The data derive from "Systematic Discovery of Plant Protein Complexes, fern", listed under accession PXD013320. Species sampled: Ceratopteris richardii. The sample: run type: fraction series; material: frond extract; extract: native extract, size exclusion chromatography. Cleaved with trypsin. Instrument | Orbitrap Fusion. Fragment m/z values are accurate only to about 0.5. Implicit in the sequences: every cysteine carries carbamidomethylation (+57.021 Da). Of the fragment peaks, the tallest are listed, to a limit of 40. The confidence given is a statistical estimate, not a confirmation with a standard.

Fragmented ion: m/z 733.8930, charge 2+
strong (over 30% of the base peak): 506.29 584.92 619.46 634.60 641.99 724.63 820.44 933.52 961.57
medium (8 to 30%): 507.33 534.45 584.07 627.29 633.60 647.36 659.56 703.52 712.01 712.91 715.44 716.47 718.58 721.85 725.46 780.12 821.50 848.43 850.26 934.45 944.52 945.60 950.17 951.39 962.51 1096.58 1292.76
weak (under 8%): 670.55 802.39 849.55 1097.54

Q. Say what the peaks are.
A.
m/z 506.29: y4
m/z 619.46: y5 +L
m/z 820.44: y7 +SN
m/z 933.52: y8 +L
m/z 1096.58: y9 +Y
m/z 641.99: y10++ +W
m/z 647.36: b5
m/z 848.43: b7 +SN
m/z 961.57: b8 +L
m/z 1292.76: b11 +PAY
m/z 715.44: y6-H2O
m/z 802.39: y7-H2O
m/z 944.52: b8-NH3
m/z 716.47: b6-H2O or y6-NH3
m/z 724.63: prec-H2O++
m/z 507.33: y4 M+1
m/z 821.50: y7 M+1
m/z 934.45: y8 M+1
m/z 945.60: b8-NH3 M+1
m/z 962.51: b8 M+1
m/z 1097.54: y9 M+1

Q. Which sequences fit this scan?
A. IAWYLSNLPAYR
Conf.: high, 99%
Not ruled out: nothing close

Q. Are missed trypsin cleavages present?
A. The peptide contains none.

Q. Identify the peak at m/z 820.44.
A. m/z 820.44 is assigned as y7, that is, the last 7 residues (SNLPAYR), charge 1+.